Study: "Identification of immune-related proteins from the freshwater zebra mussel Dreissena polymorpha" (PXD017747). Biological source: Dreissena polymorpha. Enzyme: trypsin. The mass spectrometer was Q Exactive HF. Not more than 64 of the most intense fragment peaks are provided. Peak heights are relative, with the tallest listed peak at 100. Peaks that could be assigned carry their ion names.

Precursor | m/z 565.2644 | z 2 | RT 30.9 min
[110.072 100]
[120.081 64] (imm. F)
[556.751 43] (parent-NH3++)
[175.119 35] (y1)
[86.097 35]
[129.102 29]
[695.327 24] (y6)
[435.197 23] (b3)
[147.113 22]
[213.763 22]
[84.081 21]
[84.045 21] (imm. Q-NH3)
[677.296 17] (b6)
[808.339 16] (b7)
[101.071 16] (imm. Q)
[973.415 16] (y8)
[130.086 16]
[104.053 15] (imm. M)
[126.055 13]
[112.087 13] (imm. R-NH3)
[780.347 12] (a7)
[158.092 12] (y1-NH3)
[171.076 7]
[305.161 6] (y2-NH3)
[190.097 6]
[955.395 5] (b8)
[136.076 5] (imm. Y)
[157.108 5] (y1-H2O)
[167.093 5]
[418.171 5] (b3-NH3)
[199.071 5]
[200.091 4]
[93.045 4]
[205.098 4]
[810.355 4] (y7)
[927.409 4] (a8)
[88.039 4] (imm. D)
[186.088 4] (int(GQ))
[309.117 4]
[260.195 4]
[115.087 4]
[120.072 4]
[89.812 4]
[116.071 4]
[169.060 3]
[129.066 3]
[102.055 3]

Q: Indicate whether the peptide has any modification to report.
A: No modifications to list.

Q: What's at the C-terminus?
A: Arginine, i.e. R.

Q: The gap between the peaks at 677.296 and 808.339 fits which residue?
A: The difference is 131.043, which corresponds to methionine (M), residue mass 131.040.

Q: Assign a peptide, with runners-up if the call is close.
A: RYDGGQMFR
ID confidence: almost certain, 99%
Not ruled out: none close

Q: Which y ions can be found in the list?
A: y1, y6, y7 and y8.

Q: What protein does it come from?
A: Uncharacterized protein (DPMN_031324, A0A9D4RH80), residues 514 to 522.

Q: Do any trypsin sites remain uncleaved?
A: 1, namely after R1.

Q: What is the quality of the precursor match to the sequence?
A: Referenced to the computed m/z of 565.2640, the error is +0.7 ppm.